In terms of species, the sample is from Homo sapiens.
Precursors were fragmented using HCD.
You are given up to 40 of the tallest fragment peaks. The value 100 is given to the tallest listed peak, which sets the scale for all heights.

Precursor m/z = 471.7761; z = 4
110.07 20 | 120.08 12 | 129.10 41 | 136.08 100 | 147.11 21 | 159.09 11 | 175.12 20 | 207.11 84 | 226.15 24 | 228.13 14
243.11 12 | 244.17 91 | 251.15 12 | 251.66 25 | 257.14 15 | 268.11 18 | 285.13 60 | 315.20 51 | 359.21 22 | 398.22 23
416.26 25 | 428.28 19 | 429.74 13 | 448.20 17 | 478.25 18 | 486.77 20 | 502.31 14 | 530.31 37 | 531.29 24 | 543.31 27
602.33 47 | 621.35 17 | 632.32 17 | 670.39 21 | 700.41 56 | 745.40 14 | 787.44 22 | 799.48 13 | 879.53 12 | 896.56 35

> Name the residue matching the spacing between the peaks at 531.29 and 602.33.
A residue mass of 71.04, that of alanine (A), matches the observed gap of 71.04.

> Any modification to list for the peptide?
Modifications to report: none.

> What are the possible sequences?
PRYLLGVLNAGKADLQR [confident]

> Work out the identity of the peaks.
136.08: imm. Y, 175.12: y1+, 243.11: int(NAG), 257.14: y4-H2O++, 416.26: y3+, 429.74: y8++, 478.25: y9-NH3++, 486.77: y9++, 502.31: a4+, 530.31: b4+, 531.29: y4+, 543.31: y10++, 602.33: y5+, 621.35: y12++, 700.41: b6+, 787.44: y7+, 799.48: b7+